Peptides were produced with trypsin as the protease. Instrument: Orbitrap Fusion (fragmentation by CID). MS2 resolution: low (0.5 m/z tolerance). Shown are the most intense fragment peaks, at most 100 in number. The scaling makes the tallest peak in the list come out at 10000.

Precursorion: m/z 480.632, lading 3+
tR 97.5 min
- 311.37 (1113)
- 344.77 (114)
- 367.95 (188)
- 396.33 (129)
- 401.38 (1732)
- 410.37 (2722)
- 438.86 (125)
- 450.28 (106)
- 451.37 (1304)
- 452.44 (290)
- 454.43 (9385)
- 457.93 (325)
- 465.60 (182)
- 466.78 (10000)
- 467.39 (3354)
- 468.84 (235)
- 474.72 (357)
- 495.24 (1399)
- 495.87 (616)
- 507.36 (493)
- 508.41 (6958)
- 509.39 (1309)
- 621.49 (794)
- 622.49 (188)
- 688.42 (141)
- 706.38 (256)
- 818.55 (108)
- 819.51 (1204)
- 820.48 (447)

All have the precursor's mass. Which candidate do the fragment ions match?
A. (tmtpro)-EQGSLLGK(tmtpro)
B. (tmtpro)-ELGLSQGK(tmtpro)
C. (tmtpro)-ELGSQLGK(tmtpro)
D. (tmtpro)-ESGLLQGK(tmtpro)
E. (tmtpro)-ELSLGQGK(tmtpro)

Candidate A, (tmtpro)-EQGSLLGK(tmtpro).

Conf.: 99%
Peak assignments: y1 at 451.37, y2 at 508.41, y3 at 621.49, y3^2 at 311.37, b4 at 706.38, b5 at 819.51, b5^2 at 410.37, b6^2 at 466.78, b5-18^2 at 401.38, b6-18^2 at 457.93, p-18^3 at 474.72, y1 13C at 452.44, y2 13C at 509.39, y3 13C at 622.49, b5 13C at 820.48